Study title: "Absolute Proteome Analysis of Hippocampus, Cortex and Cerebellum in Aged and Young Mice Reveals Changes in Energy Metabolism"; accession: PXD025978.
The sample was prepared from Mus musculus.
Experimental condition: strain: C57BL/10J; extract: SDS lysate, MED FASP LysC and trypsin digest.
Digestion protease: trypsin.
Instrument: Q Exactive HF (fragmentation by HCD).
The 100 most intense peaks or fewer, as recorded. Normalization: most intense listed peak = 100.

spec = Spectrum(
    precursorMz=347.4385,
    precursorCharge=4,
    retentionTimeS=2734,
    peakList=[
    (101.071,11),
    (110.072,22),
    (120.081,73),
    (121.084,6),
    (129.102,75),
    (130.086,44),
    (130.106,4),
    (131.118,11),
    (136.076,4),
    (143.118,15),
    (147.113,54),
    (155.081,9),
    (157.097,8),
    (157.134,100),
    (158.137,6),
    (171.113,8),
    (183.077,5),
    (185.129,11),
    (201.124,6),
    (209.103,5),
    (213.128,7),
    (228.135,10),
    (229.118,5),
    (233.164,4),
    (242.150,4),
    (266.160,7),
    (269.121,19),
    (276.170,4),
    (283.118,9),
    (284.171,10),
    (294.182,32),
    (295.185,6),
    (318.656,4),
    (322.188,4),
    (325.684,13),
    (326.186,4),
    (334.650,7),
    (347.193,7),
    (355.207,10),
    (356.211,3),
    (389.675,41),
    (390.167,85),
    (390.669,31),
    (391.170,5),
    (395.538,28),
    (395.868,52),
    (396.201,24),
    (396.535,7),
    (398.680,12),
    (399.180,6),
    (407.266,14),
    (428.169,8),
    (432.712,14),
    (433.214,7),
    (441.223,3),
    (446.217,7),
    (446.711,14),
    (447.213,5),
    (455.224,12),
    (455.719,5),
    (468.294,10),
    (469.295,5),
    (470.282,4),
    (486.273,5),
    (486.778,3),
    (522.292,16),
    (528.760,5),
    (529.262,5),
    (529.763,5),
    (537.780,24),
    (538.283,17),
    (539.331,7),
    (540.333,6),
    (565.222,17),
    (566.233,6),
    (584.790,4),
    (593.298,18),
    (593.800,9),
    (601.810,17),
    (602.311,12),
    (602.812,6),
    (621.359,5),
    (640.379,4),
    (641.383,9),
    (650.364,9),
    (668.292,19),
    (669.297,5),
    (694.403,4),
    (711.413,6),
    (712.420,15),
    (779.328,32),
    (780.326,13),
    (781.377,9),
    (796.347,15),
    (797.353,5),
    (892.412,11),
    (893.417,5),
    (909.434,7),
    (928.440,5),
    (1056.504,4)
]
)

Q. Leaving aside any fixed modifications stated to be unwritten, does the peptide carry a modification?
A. No, nothing to report.

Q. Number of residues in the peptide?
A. It has 12 residues.

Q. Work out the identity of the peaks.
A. 157.134: a2; 129.102: y1-H2O; 120.081: F immonium; 147.113: y1; 130.086: y1-NH3; 294.182: y2; 537.780: y9^2+; 110.072: H immonium; 593.298: y10-NH3^2+; 601.810: y10^2+; 538.283: y9^2+ iso1; 522.292: y4; 407.266: y3; 602.311: y10^2+ iso1; 185.129: b2; 101.071: Q immonium; 593.800: y10-NH3^2+ iso1; 158.137: a2 iso1; 602.812: y10^2+ iso2; 121.084: F immonium iso1; 295.185: y2 iso1; 529.262: y9-NH3^2+; 486.273: y8^2+; 529.763: y9-NH3^2+ iso1; 621.359: y5; 276.170: y2-H2O; 130.106: y1-H2O iso1; 486.778: y8^2+ iso1

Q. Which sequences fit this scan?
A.
#1 AIQCGRHVDIFK | 0.99

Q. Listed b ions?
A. b2.

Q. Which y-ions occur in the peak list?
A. y1, y2, y3, y4, y5, y8, y9 and y10.

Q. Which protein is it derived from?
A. Glutamate decarboxylase 1 (Gad1, P48318), residues 451 to 462.